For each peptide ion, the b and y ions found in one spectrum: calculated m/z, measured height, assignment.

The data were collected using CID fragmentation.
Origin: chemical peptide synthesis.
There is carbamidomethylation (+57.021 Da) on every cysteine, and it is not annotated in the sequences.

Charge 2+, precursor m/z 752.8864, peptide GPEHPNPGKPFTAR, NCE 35
{246.156, 1} <y2>
{284.124, 1} <b3>
{347.204, 1} <y3>
{365.169, 1} <b7++>
{421.183, 16} <b4>
{437.251, 2} <y8++>
{457.728, 1} <b9++>
{494.272, 3} <y4>
{506.254, 1} <b10++>
{518.236, 2} <b5>
{542.799, 9} <y10++>
{591.325, 24} <y5>
{611.328, 29} <y11++>
{630.312, 1} <b12++>
{632.279, 14} <b6>
{675.849, 6} <y12++>
{719.420, 3} <y6>
{724.376, 4} <y13++>
{729.331, 2} <b7>
{776.441, 2} <y7>
{786.353, 1} <b8>
{873.494, 35} <y8>
{914.448, 13} <b9>
{987.537, 10} <y9>
{1011.501, 1} <b10>
{1084.590, 100} <y10>
{1158.569, 1} <b11>
{1221.649, 4} <y11>
{1259.617, 1} <b12>
{1330.654, 3} <b13>
{1350.691, 1} <y12>

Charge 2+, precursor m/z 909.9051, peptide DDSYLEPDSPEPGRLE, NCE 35
{261.145, 1} <y2>
{318.093, 1} <b3>
{417.246, 1} <y3>
{442.727, 1} <y8++>
{474.267, 1} <y4>
{481.157, 2} <b4>
{500.241, 1} <y9++>
{548.767, 1} <y10++>
{571.320, 33} <y5>
{594.241, 7} <b5>
{613.288, 1} <y11++>
{669.830, 1} <y12++>
{700.362, 1} <y6>
{723.283, 35} <b6>
{751.362, 4} <y13++>
{779.836, 4} <b14++>
{794.878, 5} <y14++>
{797.415, 13} <y7>
{820.336, 1} <b7>
{836.378, 20} <b15++>
{852.392, 1} <y15++>
{884.447, 12} <y8>
{935.363, 2} <b8>
{999.474, 1} <y9>
{1022.395, 7} <b9>
{1096.527, 100} <y10>
{1119.448, 1} <b10>
{1225.570, 23} <y11>
{1248.490, 19} <b11>
{1338.654, 6} <y12>
{1345.543, 1} <b12>
{1402.564, 1} <b13>
{1501.717, 1} <y13>
{1558.666, 3} <b14>
{1588.749, 1} <y14>
{1671.750, 1} <b15>
{1703.776, 1} <y15>

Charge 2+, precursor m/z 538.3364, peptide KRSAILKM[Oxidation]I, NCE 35
{278.682, 1} <b5++>
{279.137, 31} <y2>
{285.203, 3} <b2>
{317.204, 1} <y5++>
{335.224, 1} <b6++>
{372.235, 2} <b3>
{396.238, 1} <y7++>
{399.271, 35} <b7++>
{407.232, 17} <y3>
{443.272, 4} <b4>
{472.789, 70} <b8++>
{474.289, 9} <y8++>
{520.316, 40} <y4>
{556.357, 19} <b5>
{633.400, 2} <y5>
{669.441, 37} <b6>
{791.470, 5} <y7>
{797.536, 100} <b7>
{944.571, 1} <b8>
{947.571, 2} <y8>

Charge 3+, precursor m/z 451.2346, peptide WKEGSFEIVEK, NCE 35
{147.113, 10} <y1>
{158.094, 9} <b2++>
{188.116, 5} <y3++>
{244.658, 23} <y4++>
{251.126, 1} <b4++>
{276.155, 18} <y2>
{294.642, 2} <b5++>
{309.179, 6} <y5++>
{315.182, 9} <b2>
{368.177, 21} <b6++>
{375.224, 83} <y3>
{382.713, 45} <y6++>
{426.229, 3} <y7++>
{432.698, 50} <b7++>
{444.224, 5} <b3>
{488.308, 100} <y4>
{489.240, 52} <b8++>
{501.246, 4} <b4>
{519.261, 9} <y9++>
{538.774, 10} <b9++>
{583.309, 78} <y10++>
{588.278, 13} <b5>
{603.295, 16} <b10++>
{617.350, 62} <y5>
{735.346, 11} <b6>
{764.419, 10} <y6>
{851.451, 1} <y7>
{864.389, 17} <b7>
{908.472, 1} <y8>
{977.473, 1} <b8>
{1037.515, 1} <y9>
{1076.541, 1} <b9>

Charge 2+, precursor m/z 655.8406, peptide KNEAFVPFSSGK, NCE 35
{204.134, 1} <y2>
{243.145, 4} <b2>
{291.166, 4} <y3>
{311.663, 1} <y6++>
{361.198, 1} <y7++>
{372.188, 4} <b3>
{378.198, 6} <y4>
{434.732, 1} <y8++>
{443.225, 5} <b4>
{470.250, 1} <y9++>
{510.761, 1} <b9++>
{525.267, 2} <y5>
{554.277, 1} <b10++>
{582.788, 1} <b11++>
{590.293, 9} <b5>
{622.320, 100} <y6>
{689.362, 42} <b6>
{721.388, 31} <y7>
{786.414, 1} <b7>
{868.456, 29} <y8>
{933.483, 5} <b8>
{939.493, 28} <y9>
{1020.515, 3} <b9>
{1068.536, 23} <y10>
{1107.547, 4} <b10>
{1164.568, 4} <b11>
{1182.579, 57} <y11>

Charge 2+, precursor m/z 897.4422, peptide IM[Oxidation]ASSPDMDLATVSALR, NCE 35
{261.127, 4} <b2>
{288.203, 3} <y2>
{332.164, 9} <b3>
{359.240, 7} <y3>
{419.196, 7} <b4>
{446.272, 47} <y4>
{473.272, 1} <y9++>
{506.228, 5} <b5>
{545.341, 16} <y5>
{596.306, 2} <y11++>
{603.281, 2} <b6>
{644.832, 4} <y12++>
{646.388, 35} <y6>
{717.425, 28} <y7>
{718.308, 10} <b7>
{767.383, 8} <y15++>
{830.509, 21} <y8>
{840.900, 11} <y16++>
{849.348, 5} <b8>
{945.536, 17} <y9>
{964.375, 20} <b9>
{1076.577, 9} <y10>
{1077.459, 10} <b10>
{1148.496, 9} <b11>
{1191.604, 5} <y11>
{1249.544, 11} <b12>
{1288.657, 100} <y12>
{1348.612, 15} <b13>
{1375.689, 22} <y13>
{1435.644, 2} <b14>
{1462.721, 15} <y14>
{1506.682, 2} <b15>
{1533.758, 28} <y15>
{1619.766, 6} <b16>
{1680.793, 1} <y16>

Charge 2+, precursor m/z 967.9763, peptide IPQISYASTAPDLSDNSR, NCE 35
{339.203, 9} <b3>
{376.194, 6} <y3>
{452.287, 3} <b4>
{491.221, 2} <y4>
{539.319, 4} <b5>
{578.253, 8} <y5>
{581.770, 1} <y11++>
{617.289, 1} <y12++>
{691.337, 23} <y6>
{702.382, 4} <b6>
{773.419, 13} <b7>
{798.879, 1} <y15++>
{806.364, 5} <y7>
{860.451, 4} <b8>
{862.908, 2} <y16++>
{903.417, 100} <y8>
{911.434, 22} <y17++>
{974.454, 11} <y9>
{1032.536, 18} <b10>
{1075.501, 22} <y10>
{1129.589, 1} <b11>
{1162.533, 45} <y11>
{1233.571, 36} <y12>
{1244.616, 8} <b12>
{1357.700, 4} <b13>
{1396.634, 18} <y13>
{1444.732, 1} <b14>
{1483.666, 30} <y14>
{1559.759, 4} <b15>
{1596.750, 8} <y15>
{1673.802, 1} <b16>
{1724.809, 3} <y16>
{1760.834, 1} <b17>